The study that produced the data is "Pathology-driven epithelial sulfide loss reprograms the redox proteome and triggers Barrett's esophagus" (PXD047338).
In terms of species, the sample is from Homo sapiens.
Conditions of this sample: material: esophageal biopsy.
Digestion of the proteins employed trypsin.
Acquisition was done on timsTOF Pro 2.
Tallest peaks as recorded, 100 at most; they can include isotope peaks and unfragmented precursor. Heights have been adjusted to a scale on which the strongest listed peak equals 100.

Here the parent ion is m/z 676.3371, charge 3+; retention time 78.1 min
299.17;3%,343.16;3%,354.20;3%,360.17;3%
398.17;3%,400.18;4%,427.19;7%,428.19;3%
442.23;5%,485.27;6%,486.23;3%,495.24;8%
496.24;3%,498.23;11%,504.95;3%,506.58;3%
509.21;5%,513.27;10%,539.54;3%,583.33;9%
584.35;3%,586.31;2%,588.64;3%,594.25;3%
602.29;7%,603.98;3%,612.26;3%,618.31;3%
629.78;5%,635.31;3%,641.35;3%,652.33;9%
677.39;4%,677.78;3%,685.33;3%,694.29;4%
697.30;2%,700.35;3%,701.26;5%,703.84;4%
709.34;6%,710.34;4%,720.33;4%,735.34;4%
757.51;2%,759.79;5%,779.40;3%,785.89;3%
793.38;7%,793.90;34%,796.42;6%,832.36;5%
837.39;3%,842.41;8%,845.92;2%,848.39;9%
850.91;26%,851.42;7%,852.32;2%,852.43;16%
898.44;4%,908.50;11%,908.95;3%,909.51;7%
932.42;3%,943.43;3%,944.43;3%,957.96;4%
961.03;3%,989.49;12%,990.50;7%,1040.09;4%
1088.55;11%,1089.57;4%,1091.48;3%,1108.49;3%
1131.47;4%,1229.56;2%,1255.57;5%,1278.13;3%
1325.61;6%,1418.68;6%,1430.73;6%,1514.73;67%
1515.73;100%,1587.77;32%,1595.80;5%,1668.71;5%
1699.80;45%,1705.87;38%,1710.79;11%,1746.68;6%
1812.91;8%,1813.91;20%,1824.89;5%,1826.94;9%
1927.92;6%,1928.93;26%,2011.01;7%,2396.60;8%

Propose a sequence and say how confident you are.
VDINAPDVDVHGPDWHLK - 99%

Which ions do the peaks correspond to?
y13+ iso1: 1515.73
y13+: 1514.73
y15+: 1699.80
y7+: 852.43
y8+: 989.49
y9+: 1088.55
b5+: 513.27
y4+: 583.33
y8++: 495.24
y16+: 1812.91
y14++: 793.38
y10++: 602.29
y8+ iso1: 990.50
y17+: 1927.92
y12++: 709.34
b4+: 442.23
y16-NH3++: 898.44
y12-H2O++: 700.35
internal DIN: 343.16
b5-NH3+: 496.24
internal INA: 299.17
b17-NH3++: 932.42

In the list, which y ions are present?
y4, y7, y8, y9, y10, y12, y13, y14, y15, y16 and y17.

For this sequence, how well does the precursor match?
Taking 676.3376 as the calculated m/z, the error equals -0.7 ppm.